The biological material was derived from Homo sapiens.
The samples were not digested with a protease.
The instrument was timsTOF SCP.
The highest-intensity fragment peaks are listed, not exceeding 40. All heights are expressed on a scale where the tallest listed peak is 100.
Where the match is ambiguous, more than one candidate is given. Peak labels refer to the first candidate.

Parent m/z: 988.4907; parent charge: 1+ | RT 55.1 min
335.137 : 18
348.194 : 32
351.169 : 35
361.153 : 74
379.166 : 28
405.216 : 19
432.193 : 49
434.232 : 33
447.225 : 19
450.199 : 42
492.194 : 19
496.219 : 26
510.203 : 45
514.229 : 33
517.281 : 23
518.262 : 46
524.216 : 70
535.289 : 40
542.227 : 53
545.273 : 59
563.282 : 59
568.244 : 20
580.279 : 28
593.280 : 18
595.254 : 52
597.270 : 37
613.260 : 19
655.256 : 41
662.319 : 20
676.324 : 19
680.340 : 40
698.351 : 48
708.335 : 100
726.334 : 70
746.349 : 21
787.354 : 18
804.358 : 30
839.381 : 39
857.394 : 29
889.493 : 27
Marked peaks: 348.194 b3; 379.166 int. YGGT; 405.216 b4; 535.289 a6; 545.273 b6-H2O; 563.282 b6; 698.351 a7; 708.335 b7-H2O; 726.334 b7; 804.358 y7; 839.381 b8-H2O; 857.394 b8
Call: AIYGGTYML
Est. probability: 99%
Matched intensity: 37%; Bonds covered: 6 of 8; Precursor neutral mass: 987.483 Da; Order not shown by the fragments: A1-I2, G5-T6